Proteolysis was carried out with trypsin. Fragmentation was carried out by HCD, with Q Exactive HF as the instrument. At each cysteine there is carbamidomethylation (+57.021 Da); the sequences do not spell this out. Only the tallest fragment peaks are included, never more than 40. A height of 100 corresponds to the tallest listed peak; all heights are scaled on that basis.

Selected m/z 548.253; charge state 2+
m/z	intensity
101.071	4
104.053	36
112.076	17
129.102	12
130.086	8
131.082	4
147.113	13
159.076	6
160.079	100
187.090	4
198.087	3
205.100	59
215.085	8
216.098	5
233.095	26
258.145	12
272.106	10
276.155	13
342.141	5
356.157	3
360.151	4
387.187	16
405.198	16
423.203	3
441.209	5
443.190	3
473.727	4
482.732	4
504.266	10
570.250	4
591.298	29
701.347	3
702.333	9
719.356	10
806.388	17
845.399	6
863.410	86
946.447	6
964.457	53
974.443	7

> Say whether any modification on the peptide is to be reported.
No modifications to list.

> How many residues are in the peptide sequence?
A total of 10 residues.

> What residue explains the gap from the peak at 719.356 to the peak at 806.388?
Here the gap is 87.032, a match for serine (S) with its residue mass of 87.032.

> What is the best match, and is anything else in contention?
MTGSQSVEEK (99%)

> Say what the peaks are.
101.071 -> immonium Q, 104.053 -> immonium M, 129.102 -> y1-18, 130.086 -> y1-17, 131.082 -> int(TG-28), 147.113 -> y1, 159.076 -> int(TG), 198.087 -> int(SQ-18), 205.100 -> a2, 215.085 -> b2-18, 216.098 -> int(SQ), 233.095 -> b2, 258.145 -> y2-18, 272.106 -> b3-18, 276.155 -> y2, 360.151 -> int(GSQS), 387.187 -> y3-18, 405.198 -> y3, 423.203 -> y8-18^2, 473.727 -> y9-18^2, 482.732 -> y9^2, 504.266 -> y4, 591.298 -> y5, 701.347 -> y6-18, 702.333 -> y6-17, 719.356 -> y6, 806.388 -> y7, 845.399 -> y8-18, 863.410 -> y8, 946.447 -> y9-18, 964.457 -> y9

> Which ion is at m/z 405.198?
m/z 405.198: y3, the last 3 residues (EEK), charge 1+.

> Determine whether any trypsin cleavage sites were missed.
No.